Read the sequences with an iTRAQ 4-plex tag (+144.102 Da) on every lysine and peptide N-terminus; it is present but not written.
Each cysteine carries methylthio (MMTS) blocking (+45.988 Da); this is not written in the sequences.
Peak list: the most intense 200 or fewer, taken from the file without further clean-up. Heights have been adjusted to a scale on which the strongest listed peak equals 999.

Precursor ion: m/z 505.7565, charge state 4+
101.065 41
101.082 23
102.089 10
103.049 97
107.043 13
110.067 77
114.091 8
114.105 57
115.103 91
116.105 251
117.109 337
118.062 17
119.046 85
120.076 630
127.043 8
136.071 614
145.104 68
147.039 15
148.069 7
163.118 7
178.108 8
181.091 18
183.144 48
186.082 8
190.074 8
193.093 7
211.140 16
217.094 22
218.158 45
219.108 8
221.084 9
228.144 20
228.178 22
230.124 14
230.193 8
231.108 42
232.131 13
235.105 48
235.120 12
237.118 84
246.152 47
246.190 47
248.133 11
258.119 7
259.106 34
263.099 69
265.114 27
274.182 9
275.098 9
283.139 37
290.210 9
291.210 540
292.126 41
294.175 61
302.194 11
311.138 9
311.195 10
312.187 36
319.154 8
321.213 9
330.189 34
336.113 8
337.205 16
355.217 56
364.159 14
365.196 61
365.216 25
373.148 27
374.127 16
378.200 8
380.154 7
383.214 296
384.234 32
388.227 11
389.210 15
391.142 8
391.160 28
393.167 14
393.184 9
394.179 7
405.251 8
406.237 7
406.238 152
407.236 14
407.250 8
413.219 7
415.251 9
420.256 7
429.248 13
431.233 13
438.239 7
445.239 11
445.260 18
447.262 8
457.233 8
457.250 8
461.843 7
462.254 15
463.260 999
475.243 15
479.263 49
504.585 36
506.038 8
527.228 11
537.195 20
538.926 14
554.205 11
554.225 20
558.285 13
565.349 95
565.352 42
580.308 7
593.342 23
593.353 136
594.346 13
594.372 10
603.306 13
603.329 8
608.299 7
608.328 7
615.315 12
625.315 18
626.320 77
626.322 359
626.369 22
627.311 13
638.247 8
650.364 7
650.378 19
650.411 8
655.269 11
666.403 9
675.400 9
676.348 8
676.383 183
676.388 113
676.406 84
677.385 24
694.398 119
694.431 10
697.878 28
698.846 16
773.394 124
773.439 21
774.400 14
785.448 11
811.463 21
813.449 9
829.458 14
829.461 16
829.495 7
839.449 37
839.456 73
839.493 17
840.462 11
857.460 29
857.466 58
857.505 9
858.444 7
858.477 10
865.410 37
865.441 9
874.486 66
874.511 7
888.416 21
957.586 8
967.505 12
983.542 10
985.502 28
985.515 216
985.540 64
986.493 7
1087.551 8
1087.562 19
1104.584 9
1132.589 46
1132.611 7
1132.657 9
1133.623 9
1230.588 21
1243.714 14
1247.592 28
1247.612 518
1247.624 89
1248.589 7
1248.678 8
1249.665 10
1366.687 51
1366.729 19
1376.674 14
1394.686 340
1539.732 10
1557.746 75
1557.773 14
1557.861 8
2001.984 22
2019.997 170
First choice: THPLTYQFDFYGDK
Conf.: 99%
PTMs: only the fixed ones; Molecular formula: C90[13C]6H134N20[15N]2O26; Calculated monoisotopic mass: 2018.9982 Da; Explained intensity: 56%; Backbone bonds with an ion: 12 of 13; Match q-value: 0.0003
Fragment assignments: 291.210 y1, 406.238 y2, 463.260 y3, 232.131 y3++, 626.322 y4, 773.394 y5, 888.416 y6, 246.152 b1, 383.214 b2, 593.353 b4, 694.398 b5, 857.466 b6, 985.515 b7, 1132.589 b8, 1247.612 b9, 1394.686 b10, 1557.746 b11, 865.410 b13++, 274.182 y1-NH3, 388.227 y2-H2O, 389.210 y2-NH3, 445.260 y3-H2O, 378.200 y5-H2O++, 462.254 b3-H2O, 676.388 b5-H2O, 839.456 b6-H2O, 967.505 b7-H2O, 558.285 b8-NH3++, 1230.588 b9-NH3, 615.315 b9-H2O++, 1376.674 b10-H2O, 1539.732 b11-H2O, 218.158 a1, 355.217 a2, 565.352 a4, 666.403 a5, 829.461 a6, 1366.687 a10, 2019.997 prec, 235.120 int(HP), 292.126 int(YQ), 311.138 int(FY), 391.160 int(QFD), 554.225 int(YQFD), 114.105 reporter, 115.103 reporter, 116.105 reporter, 117.109 reporter, 774.400 y5 isotope, 840.462 b6-H2O isotope, 858.477 b6 isotope

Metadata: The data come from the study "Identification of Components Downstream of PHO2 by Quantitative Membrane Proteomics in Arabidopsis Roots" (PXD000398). Organism: Arabidopsis thaliana. The sample: material: root; fraction: SCX fraction 48. Digested with trypsin. What were the spectra measured on? TripleTOF 5600.